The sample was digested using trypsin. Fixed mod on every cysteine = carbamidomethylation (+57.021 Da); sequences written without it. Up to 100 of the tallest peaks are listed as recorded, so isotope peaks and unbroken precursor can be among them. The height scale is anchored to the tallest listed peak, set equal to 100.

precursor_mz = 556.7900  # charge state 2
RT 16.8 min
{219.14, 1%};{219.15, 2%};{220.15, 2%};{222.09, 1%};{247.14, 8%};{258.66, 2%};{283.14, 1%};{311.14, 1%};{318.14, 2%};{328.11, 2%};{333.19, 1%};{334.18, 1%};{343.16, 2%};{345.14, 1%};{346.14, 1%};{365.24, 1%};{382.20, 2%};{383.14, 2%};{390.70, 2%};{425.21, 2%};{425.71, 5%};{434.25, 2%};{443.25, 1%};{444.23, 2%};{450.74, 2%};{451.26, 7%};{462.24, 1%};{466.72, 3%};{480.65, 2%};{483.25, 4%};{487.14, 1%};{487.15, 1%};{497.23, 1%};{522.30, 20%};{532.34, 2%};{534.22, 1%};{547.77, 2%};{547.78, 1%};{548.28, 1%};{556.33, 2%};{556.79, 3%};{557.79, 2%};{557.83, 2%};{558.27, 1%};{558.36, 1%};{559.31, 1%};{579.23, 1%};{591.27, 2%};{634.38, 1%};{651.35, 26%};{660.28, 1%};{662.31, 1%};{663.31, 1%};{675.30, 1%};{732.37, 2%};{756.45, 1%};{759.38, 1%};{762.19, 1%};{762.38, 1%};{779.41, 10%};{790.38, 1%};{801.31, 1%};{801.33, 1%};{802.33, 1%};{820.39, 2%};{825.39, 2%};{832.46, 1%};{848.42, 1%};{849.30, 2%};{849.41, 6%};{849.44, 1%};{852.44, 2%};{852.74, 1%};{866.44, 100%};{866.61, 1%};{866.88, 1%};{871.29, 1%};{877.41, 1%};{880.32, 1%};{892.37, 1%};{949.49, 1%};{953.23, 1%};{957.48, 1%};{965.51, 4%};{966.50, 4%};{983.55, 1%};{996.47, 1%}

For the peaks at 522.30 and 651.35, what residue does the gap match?
Between the peaks lies a gap of 129.05, matching glutamate (E), for which the residue mass is 129.04.

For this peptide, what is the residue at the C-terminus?
Residue: arginine (R).

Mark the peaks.
866.44 is y7, 651.35 is y5, 522.30 is y4, 779.41 is y6, 247.14 is b2, 451.26 is y3, 849.41 is y7-NH3, 965.51 is y8, 966.50 is y8 13C, 483.25 is y8^2+, 556.79 is prec^2+, 444.23 is b4-H2O, 425.21 is y7-NH3^2+, 591.27 is b5, 825.39 is b7, 219.15 is a2, 345.14 is internal-SQE, 547.78 is prec-H2O^2+, 548.28 is prec-H2O^2+ 13C, 334.18 is b3, 662.31 is b6, 762.38 is y6-NH3, 848.42 is y7-H2O, 462.24 is b4

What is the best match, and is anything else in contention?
{"FVSQEAYLR": 0.99}

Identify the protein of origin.
Clustered mitochondria protein homolog isoform X1 (LOC104234895, A0A1U7X404, Nicotiana sylvestris), residues 664 to 672 (other genes whose proteins hold it: 2).

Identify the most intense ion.
m/z 866.44 is y7: the last 7 residues (SQEAYLR), charge 1+.

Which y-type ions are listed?
y3, y4, y5, y6, y7 and y8.

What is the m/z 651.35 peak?
Peak at m/z 651.35, assigned y5: the last 5 residues (EAYLR), charge 1+.